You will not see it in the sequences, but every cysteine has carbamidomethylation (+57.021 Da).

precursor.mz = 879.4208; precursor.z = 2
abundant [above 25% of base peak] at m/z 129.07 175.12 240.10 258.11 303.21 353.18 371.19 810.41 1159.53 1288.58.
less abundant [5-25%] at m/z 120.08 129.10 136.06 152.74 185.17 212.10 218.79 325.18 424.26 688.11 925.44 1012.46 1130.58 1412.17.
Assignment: EQLVEFSDSFASDKR, probability 99%
PTMs: none; Elemental formula: C76H116N20O28; Precursor error: +0.1 ppm; Share of listed intensity explained: 73%; Backbone bonds with an ion: 9 of 14; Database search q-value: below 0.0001; Order taken from the database: E1-Q2, S9-D13
Labelled peaks: y2 = 303.21, b2 = 258.11, b2-H2O = 240.10, b3-H2O = 353.18, y1 = 175.12, y7 = 810.41, y10 = 1159.53, y11 = 1288.58, b3 = 371.19, y9 = 1012.46, F immonium = 120.08, y8 = 925.44

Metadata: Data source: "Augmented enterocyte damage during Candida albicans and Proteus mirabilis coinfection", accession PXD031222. Organisms in this study: Candida albicans and Proteus mirabilis HI4320. The study asks why coinfection of enterocytes with Candida albicans and Proteus mirabilis causes more host cell damage than either microbe alone. For proteomics, P. mirabilis was grown in plain cell culture medium (KBM) or in Candida-conditioned KBM (CCM) for 5 h. Bacterial pellets (proteome) and supernatants (secretome) were analysed to compare hemolysin HpmA abundance. Experimental condition: strain: HI4320; medium: KBM cell culture medium; treatment: none (unconditioned medium); time: 5 h. Digestion: trypsin. MS/MS acquired on Q Exactive HF.